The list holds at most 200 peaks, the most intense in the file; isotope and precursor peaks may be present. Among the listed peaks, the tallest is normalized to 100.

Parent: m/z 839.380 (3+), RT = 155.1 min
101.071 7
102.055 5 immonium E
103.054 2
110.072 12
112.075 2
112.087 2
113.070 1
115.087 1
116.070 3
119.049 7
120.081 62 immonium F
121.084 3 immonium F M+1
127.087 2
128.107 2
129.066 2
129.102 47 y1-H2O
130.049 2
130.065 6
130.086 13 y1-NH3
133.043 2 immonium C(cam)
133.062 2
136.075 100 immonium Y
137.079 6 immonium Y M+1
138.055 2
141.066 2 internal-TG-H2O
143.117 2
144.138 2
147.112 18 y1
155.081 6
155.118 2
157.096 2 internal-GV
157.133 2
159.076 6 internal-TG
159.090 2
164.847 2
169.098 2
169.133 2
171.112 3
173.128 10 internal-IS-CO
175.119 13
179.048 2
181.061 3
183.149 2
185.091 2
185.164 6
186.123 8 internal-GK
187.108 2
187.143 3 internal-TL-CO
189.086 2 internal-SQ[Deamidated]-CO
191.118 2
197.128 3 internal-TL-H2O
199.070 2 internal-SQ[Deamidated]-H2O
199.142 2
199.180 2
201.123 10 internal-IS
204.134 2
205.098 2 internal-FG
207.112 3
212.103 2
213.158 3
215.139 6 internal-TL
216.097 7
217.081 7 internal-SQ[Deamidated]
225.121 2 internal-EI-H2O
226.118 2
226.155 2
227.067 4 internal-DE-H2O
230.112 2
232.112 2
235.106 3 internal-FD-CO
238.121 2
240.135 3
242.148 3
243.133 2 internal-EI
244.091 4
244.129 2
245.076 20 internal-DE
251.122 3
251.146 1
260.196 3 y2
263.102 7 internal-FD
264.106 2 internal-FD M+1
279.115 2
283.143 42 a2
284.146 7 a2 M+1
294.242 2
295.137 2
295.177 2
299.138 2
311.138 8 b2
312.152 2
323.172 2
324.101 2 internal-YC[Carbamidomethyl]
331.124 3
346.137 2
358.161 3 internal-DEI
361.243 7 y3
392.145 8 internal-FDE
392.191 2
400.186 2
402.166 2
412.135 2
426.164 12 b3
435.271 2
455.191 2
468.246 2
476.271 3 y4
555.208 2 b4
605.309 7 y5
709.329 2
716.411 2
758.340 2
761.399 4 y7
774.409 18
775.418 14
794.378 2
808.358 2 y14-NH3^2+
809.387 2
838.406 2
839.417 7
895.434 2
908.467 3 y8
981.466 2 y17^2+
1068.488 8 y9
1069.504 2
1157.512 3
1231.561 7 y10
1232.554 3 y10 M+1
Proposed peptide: YFDEISQ[Deamidated]DTGKYC[Carbamidomethyl]FGVEDTLK, 0.70; else YFDEISQDTGKYC[Carbamidomethyl]FGVEDTLK isolated at M+1, 0.25
Deamidation and a 13C precursor both add about 1 Da.
Protein: Eukaryotic peptide chain release factor subunit 1 (ETF1, P62495) | Measured neutral mass: 2515.118 Da

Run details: Origin (species): Homo sapiens. Sample details: strain: HUVEC (primary human umbilical vein endothelial cells); material: endothelial cells; treatment: interleukin 1-beta; extract: cytoplasmic fraction; method: Q Exactive, data-dependent acquisition, label-free. Cleavage enzyme: trypsin. Fragmented by HCD.